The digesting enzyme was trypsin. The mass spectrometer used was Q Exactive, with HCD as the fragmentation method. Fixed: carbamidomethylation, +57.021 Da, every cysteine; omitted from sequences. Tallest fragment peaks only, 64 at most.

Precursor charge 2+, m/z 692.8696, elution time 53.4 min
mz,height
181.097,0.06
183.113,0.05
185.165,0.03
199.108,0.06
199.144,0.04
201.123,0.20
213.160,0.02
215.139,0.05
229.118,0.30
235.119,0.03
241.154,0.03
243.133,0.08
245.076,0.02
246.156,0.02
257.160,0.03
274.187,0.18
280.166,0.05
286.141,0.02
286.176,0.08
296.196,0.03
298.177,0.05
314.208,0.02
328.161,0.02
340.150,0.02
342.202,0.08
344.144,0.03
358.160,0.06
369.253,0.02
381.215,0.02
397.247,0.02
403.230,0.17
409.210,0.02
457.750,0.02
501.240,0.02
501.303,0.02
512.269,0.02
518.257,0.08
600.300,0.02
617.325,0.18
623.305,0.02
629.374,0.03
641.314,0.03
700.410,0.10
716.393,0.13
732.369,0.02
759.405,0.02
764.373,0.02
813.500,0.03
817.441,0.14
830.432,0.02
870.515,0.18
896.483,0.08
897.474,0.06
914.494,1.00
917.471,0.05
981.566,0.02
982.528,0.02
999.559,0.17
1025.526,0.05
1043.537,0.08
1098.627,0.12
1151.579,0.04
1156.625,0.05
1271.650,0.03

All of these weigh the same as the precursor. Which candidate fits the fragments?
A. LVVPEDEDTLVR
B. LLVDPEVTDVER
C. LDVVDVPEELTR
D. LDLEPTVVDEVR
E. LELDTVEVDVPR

(D)

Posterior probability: 99%
Fragment assignments:
| m/z | ion |
|---|---|
| 181.097 | PT-H2O internal |
| 199.108 | PT internal |
| 199.144 | VV internal |
| 201.123 | a2+ |
| 215.139 | LE-CO internal |
| 229.118 | b2+ |
| 243.133 | LE internal |
| 245.076 | DE internal |
| 257.160 | y2-NH3+ |
| 274.187 | y2+ |
| 280.166 | PTV-H2O internal |
| 298.177 | PTV internal |
| 314.208 | a3+ |
| 340.150 | DLE-H2O internal |
| 342.202 | b3+ |
| 344.144 | VDE internal |
| 358.160 | DLE internal |
| 397.247 | PTVV internal |
| 403.230 | y3+ |
| 457.750 | y8++ |
| 512.269 | PTVVD internal |
| 518.257 | y4+ |
| 600.300 | y5-NH3+ |
| 617.325 | y5+ |
| 641.314 | PTVVDE internal |
| 716.393 | y6+ |
| 817.441 | y7+ |
| 896.483 | y8-H2O+ |
| 897.474 | y8-NH3+ |
| 914.494 | y8+ |
| 1025.526 | y9-H2O+ |
| 1043.537 | y9+ |
| 1156.625 | y10+ |
| 1271.650 | y11+ |